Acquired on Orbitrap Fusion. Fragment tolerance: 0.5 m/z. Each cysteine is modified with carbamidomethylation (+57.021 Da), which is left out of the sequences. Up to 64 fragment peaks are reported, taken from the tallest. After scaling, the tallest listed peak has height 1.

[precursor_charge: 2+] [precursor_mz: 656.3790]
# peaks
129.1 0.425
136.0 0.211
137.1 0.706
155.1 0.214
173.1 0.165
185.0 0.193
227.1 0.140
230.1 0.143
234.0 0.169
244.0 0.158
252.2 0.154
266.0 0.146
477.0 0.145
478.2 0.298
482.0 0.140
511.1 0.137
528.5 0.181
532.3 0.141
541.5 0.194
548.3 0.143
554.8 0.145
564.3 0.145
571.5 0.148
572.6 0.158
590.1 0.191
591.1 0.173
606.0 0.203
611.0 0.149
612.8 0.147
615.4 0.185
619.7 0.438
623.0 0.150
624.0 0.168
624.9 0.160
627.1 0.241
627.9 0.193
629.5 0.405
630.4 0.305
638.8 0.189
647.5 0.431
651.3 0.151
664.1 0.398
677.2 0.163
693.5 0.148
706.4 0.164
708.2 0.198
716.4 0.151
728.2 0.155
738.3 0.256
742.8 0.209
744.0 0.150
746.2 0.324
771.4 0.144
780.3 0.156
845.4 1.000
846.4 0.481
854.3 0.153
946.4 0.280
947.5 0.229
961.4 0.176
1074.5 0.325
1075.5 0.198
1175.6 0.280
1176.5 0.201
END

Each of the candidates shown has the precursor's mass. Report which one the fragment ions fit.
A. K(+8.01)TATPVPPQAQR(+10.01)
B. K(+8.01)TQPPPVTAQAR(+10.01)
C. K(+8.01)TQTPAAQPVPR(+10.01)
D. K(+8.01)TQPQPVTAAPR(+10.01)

Answer: C, K(+8.01)TQTPAAQPVPR(+10.01). b and y ions with a match: 6 for A, 6 for B, 10 for C and 7 for D.

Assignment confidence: 0.99
Peaks accounted for: y1 = 185.0; y4 = 478.2; b5 or b11(2+) = 564.3; precursor-18(2+) = 647.5; b7 = 706.4; y8 = 845.4; y8 13C = 846.4; y9 = 946.4; y10 = 1074.5; y10 13C = 1075.5; y11 = 1175.6; y11 13C = 1176.5